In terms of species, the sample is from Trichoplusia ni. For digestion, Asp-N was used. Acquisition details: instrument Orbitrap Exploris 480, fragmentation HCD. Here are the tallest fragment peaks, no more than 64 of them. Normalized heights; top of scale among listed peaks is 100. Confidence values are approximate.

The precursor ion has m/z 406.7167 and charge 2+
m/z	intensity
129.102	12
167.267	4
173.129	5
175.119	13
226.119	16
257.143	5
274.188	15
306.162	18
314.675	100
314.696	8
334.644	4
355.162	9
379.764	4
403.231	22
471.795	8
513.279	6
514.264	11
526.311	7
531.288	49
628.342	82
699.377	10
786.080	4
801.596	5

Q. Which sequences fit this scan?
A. {"(ac)-AAPQEVR": "very strong"}

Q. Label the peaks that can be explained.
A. y1 = 175.119 | int PQ = 226.119 | y4-18(2+) = 257.143 | y2 = 274.188 | y5-17(2+) = 306.162 | y5(2+) = 314.675 | int PQE = 355.162 | y3 = 403.231 | y4-18 = 513.279 | y4-17 = 514.264 | y4 = 531.288 | y5 = 628.342 | y6 = 699.377

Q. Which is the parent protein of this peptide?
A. Small ribosomal subunit protein uS9 (LOC113500369, A0A7E5W8Z9), residues 2 to 8.

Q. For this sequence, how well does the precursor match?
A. m/z (calc) = 406.7167; error = 0.0 ppm.

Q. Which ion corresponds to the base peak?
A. Peak at m/z 314.675, assigned y5(2+): the last 5 residues (PQEVR), charge 2+.